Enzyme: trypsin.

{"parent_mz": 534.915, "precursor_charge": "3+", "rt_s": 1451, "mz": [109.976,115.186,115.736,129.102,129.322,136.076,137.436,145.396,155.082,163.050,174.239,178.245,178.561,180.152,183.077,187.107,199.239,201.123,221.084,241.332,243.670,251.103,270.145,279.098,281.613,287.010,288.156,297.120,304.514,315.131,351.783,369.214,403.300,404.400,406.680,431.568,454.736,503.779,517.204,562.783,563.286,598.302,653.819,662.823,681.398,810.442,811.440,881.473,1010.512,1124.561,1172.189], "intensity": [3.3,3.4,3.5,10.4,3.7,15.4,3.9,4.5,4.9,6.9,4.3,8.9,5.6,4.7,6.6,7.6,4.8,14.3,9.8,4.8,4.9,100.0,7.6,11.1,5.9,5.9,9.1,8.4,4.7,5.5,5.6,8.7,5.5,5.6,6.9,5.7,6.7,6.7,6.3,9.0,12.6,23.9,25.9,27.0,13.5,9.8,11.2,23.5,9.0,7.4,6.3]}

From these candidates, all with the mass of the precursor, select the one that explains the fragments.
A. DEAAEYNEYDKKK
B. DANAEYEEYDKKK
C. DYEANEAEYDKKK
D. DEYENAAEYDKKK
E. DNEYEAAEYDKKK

Candidate C. b and y ions that find a matching peak: 3 for A, 3 for B, 10 for C, 5 for D and 4 for E.

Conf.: high
Labelled peaks:
  129.102 y(1)-H2O
  136.076 imm Y
  251.103 a(2)
  279.098 b(2)
  297.120 int EAN-H2O
  315.131 int EAN
  403.300 y(3)
  562.783 y(9)++
  563.286 y(9)++ 13C
  598.302 y(10)++
  653.819 y(11)-H2O++
  662.823 y(11)++
  681.398 y(5)
  810.442 y(6)
  881.473 y(7)
  1010.512 y(8)
  1124.561 y(9)